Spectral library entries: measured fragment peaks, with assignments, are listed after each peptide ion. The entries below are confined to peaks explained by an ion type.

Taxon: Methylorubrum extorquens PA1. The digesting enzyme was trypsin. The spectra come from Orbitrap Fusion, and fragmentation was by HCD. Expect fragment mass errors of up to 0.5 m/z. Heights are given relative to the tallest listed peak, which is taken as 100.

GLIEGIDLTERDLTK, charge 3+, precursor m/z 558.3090
* 129.14 -> 16.3 [y1-H2O],
* 143.12 -> 63.7 [a2],
* 146.95 -> 10.5 [y1],
* 171.12 -> 14.8 [b2],
* 230.07 -> 7.4 [y2-H2O],
* 284.19 -> 5.3 [b3],
* 385.23 -> 5.8 [a4],
* 413.16 -> 6.2 [b4],
* 459.35 -> 10.2 [y4-NH3],
* 488.33 -> 17.5 [y8 2+],
* 545.93 -> 9.9 [y9 2+],
* 602.68 -> 12.1 [y10 2+],
* 631.22 -> 85.6 [y11 2+],
* 686.77 -> 43.9 [y12-H2O 2+ or y12-NH3 2+],
* 695.64 -> 100.0 [y12 2+],
* 752.20 -> 73.9 [y13 2+],
* 1260.75 -> 5.4 [y11]
Certainty: 99%

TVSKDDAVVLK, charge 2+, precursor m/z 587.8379
* 129.19 -> 49.4 [y1-H2O],
* 147.05 -> 29.7 [y1],
* 173.10 -> 95.9 [a2],
* 201.05 -> 31.1 [b2],
* 242.11 -> 14.6 [y2-H2O],
* 260.19 -> 27.7 [y2 or a3],
* 359.36 -> 12.7 [y3],
* 478.97 -> 11.3 [y9-H2O 2+],
* 487.89 -> 100.0 [y9 2+],
* 537.38 -> 16.2 [y10 2+],
* 578.98 -> 30.4 [p-H2O 2+],
* 644.63 -> 10.0 [y6],
* 759.51 -> 48.7 [y7],
* 760.57 -> 9.4 [y7 isotope],
* 816.55 -> 24.7 [b8],
* 817.44 -> 7.4 [b8 isotope],
* 887.73 -> 18.3 [y8],
* 915.56 -> 12.4 [b9],
* 974.73 -> 78.5 [y9],
* 975.71 -> 21.4 [y9 isotope]
Certainty: 99%